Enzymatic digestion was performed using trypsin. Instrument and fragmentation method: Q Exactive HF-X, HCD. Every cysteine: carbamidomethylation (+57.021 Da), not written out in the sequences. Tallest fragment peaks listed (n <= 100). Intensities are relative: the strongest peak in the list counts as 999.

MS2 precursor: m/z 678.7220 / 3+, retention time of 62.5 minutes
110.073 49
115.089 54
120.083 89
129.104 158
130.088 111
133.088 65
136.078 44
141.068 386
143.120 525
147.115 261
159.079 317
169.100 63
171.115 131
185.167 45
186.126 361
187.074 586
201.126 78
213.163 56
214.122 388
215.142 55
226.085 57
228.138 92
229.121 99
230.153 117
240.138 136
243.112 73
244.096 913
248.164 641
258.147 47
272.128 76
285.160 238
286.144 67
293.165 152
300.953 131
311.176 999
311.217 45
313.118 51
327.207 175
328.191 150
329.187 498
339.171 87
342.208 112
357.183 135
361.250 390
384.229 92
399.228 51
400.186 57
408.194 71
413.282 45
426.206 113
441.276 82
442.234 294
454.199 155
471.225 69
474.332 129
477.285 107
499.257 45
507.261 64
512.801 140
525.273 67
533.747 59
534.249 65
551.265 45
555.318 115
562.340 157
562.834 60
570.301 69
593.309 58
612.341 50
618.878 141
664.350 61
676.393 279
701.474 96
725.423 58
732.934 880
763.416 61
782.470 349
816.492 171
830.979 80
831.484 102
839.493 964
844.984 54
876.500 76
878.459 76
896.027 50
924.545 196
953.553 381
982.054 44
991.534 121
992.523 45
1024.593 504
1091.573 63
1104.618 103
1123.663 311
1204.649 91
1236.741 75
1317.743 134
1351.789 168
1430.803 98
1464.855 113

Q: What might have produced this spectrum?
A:
1. ADGINVLDIVAHDNLIITK | 99%

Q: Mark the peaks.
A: 147.115 y1, 248.164 y2, 361.250 y3, 474.332 y4, 816.492 y7, 953.553 y8, 477.285 y8++, 1024.593 y9, 512.801 y9++, 1123.663 y10, 562.340 y10++, 1236.741 y11, 618.878 y11++, 676.393 y12++, 1464.855 y13, 732.934 y13++, 782.470 y14++, 839.493 y15++, 896.027 y16++, 924.545 y17++, 982.054 y18++, 187.074 b2, 244.096 b3, 357.183 b4, 471.225 b5, 570.301 b6, 129.104 y1-H2O, 130.088 y1-NH3, 230.153 y2-H2O, 830.979 y15-NH3++, 226.085 b3-H2O, 339.171 b4-H2O, 454.199 b5-NH3, 159.079 a2, 329.187 a4, 143.120 internal GI-CO, 171.115 internal GI, 185.167 internal VL-CO, 186.126 internal NV-CO, 201.126 internal LD-CO, 213.163 internal VL, 214.122 internal NV, 215.142 internal IT, 228.138 internal IN, 229.121 internal LD, 285.160 internal GIN, 286.144 internal DGI, 327.207 internal INV, 328.191 internal VLD, 342.208 internal LDI, 384.229 internal GINV, 399.228 internal DIVA, 400.186 internal DGIN, 441.276 internal VLDI, 442.234 internal NVLD, 110.073 immonium H, 831.484 y15-NH3++ isotope

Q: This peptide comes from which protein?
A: Large ribosomal subunit protein uL4 (rplD, A0A1D2KCZ3, Brochothrix thermosphacta), residues 178 to 196.

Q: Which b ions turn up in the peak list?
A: b2, b3, b4, b5 and b6.